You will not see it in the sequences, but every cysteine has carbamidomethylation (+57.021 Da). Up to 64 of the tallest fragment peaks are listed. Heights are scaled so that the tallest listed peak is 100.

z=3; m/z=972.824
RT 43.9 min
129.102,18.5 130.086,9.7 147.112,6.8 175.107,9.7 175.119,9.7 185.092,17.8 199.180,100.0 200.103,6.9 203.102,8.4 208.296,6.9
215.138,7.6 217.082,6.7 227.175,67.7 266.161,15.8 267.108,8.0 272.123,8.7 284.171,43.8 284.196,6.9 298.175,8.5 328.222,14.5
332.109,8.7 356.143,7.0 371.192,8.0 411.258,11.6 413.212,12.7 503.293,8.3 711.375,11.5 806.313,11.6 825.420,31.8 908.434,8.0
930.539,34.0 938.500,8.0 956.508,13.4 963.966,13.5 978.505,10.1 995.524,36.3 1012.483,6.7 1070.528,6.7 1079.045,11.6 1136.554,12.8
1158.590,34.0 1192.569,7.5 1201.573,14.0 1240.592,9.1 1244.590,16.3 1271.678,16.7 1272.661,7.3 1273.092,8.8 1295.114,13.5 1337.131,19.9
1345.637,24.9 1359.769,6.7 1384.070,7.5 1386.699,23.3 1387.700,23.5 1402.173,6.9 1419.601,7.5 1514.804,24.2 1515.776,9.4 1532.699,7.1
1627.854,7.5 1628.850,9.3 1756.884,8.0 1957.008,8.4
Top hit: ILTTSEDSNAQEIKDIYGLNGQIEHK
Confidence in the match: 99%
Mods: none | Molecular formula: C125H202N34O46 | Monoisotopic mass: 2915.4512 Da | Intensity explained: 76% | Bonds covered: 19 of 25 | Source protein: Lipid droplet-associated hydrolase (LDAH, Q9H6V9) | Organism: Homo sapiens | Observed mass: 2915.450 Da | Residues whose order the peaks leave open: S5-E6, S8-N9, A10-E12, G21-I23
Annotated peaks: y1 147.112; y2 284.171; y3 413.212; y6 711.375; y7 825.420; y8 938.500; y9 995.524; y10 1158.590; y11 1271.678; y12 1386.699; y13 1514.804; y14 1627.854; y17++ 978.505; y19++ 1079.045; y20++ 1136.554; y22++ 1244.590; y23++ 1295.114; y24++ 1345.637; y25++ 1402.173; b2 227.175; b3 328.222; y1-H2O 129.102; y1-NH3 130.086; y2-H2O 266.161; y19-NH3++ 1070.528; y21-NH3++ 1192.569; y24-NH3++ 1337.131; b4-H2O 411.258; a2 199.180; internal TT-CO 175.107; internal TT-H2O 185.092; internal AQ 200.103; internal TT 203.102; internal LT 215.138; internal SE 217.082; internal EH 267.108; internal SED 332.109; internal QEI 371.192; y12 M+1 1387.700; y14 M+1 1628.850

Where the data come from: The biological material was derived from Homo sapiens. The sample: clinical group: histologically normal; time: fetal; material: testis; extract: basic reversed-phase peptide fractionation; method: basic reversed-phase fractionation, LTQ Orbitrap Elite; fraction: 05. Digestion protease: trypsin. The data were collected using HCD fragmentation.